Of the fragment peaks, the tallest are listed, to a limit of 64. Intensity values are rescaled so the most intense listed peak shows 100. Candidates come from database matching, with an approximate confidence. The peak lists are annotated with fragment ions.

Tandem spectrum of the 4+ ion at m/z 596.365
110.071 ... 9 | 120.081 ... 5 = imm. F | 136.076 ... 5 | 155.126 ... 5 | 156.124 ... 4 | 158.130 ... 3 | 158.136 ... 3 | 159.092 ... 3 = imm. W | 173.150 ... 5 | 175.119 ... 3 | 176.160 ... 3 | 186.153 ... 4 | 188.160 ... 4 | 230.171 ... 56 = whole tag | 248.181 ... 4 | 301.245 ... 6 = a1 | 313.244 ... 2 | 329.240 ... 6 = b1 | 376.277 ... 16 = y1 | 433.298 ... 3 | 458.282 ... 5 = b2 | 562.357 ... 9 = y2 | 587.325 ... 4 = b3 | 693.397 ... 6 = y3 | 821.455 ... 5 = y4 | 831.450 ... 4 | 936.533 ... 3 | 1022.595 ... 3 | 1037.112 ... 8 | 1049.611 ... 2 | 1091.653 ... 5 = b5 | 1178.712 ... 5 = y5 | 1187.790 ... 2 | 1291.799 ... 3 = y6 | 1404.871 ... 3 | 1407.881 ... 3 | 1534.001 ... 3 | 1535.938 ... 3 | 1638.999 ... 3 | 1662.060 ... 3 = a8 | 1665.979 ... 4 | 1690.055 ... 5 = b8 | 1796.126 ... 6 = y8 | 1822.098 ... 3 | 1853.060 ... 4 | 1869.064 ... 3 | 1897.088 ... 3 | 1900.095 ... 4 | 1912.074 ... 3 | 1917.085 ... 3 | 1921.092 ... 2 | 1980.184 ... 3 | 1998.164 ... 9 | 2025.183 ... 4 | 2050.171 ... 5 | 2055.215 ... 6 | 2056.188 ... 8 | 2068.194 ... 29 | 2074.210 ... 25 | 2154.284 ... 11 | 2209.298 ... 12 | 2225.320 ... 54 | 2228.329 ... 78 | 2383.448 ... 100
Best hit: [+229.1629]-VEEFK[+229.1629]LK[+229.1629]QMWK[+229.1629] - 90%
Calculated mass: 2381.4316 Da
Matched intensity: 24%
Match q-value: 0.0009
Protein's organism: Homo sapiens
Observed mass: 2381.431 Da
Order not shown by the fragments: F4-K5

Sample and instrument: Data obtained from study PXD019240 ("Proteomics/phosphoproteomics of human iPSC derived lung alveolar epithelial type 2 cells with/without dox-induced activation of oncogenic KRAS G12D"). The sample was sourced from Homo sapiens. Conditions of this sample: strain: iPSC line with NKX2-1 GFP and SFTPC tdTomato reporters; material: iPSC-derived alveolar epithelial type 2 cells; genotype: doxycycline-inducible KRAS G12D in AAVS1; extract: whole proteome; tmt mix: doxycycline vs vehicle. The protein sample was treated with trypsin for digestion. Mass spectrometer: Q Exactive HF-X. The software merged each recognised isotope cluster into one peak at charge 1.